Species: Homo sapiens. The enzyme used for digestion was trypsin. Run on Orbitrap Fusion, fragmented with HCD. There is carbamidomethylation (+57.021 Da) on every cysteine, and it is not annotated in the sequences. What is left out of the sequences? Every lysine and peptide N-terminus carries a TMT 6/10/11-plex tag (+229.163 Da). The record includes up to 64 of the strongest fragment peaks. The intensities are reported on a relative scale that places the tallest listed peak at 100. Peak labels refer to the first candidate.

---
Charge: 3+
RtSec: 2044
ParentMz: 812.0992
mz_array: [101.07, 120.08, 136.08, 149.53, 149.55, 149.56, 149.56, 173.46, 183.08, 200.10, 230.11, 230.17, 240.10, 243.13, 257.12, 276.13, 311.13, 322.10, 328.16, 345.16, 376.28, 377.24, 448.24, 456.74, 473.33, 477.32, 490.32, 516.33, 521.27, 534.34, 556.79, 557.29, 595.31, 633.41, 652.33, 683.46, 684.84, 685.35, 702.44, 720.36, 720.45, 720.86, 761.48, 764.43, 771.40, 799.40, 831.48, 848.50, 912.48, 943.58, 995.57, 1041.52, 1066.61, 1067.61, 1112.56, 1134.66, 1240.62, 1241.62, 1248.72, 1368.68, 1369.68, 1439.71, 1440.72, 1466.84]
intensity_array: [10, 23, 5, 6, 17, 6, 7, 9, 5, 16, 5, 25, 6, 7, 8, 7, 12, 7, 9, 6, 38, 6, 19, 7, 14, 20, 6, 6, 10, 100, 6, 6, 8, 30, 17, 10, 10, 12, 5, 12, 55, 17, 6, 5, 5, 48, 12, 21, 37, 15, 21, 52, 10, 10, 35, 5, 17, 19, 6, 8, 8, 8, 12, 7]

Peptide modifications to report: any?
Reportable modification: yes; dioxidation on W1.

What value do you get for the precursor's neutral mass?
2433.276 Da, where the mass equals 3 times (m/z − 1.00728).

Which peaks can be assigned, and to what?
376.28 -> y1; 477.32 -> y2; 534.34 -> y3; 633.41 -> y4; 720.45 -> y5; 848.50 -> y6; 995.57 -> y7; 1066.61 -> y8; 448.24 -> b1; 595.31 -> b2; 652.33 -> b3; 799.40 -> b4; 912.48 -> b5; 1041.52 -> b6; 1112.56 -> b7; 1240.62 -> b8; 1368.68 -> b9; 1439.71 -> b10; 516.33 -> y3-H2O; 702.44 -> y5-H2O; 831.48 -> y6-NH3; 771.40 -> a4; 200.10 -> internal-AQ; 243.13 -> internal-LE; 257.12 -> internal-QQ; 276.13 -> internal-FQ; 328.16 -> internal-AQQ; 101.07 -> imm(Q); 120.08 -> imm(F); 230.17 -> cleaved tag; 1067.61 -> y8 13C; 1241.62 -> b8 13C; 1369.68 -> b9 13C; 1440.72 -> b10 13C

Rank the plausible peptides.
1) W[+31.9898]FGFLEAQQAFQSVGTK	0.90

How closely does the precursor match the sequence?
Calc. m/z 812.0984, error +1.0 ppm.

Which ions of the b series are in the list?
b1, b2, b3, b4, b5, b6, b7, b8, b9 and b10.